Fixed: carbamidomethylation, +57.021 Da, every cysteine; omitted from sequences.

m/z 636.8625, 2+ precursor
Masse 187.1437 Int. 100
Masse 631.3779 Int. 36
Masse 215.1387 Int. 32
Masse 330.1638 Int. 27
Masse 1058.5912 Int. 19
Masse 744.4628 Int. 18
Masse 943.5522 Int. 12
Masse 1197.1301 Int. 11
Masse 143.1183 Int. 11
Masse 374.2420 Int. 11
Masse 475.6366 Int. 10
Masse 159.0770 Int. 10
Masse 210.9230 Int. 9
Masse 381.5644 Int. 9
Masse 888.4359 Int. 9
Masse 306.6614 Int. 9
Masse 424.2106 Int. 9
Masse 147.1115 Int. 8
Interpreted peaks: 147.11 -> y1, 374.24 -> y3, 631.38 -> y6, 744.46 -> y7, 943.55 -> y9, 1058.59 -> y10, 215.14 -> b2, 330.16 -> b3, 187.14 -> a2
Possible identities:
* TLDAQLGSLQVK, 0.99
Modifications: none
Calculated monoisotopic mass: 1271.7085 Da
Error: +1.5 ppm
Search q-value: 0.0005
Order taken from the database: T1-L2, A4-Q5, G7-L9, Q10-V11

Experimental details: The sample: organism: Plasmodium falciparum. Peptides were generated by digestion with trypsin. The technique used to fragment the peptides was HCD.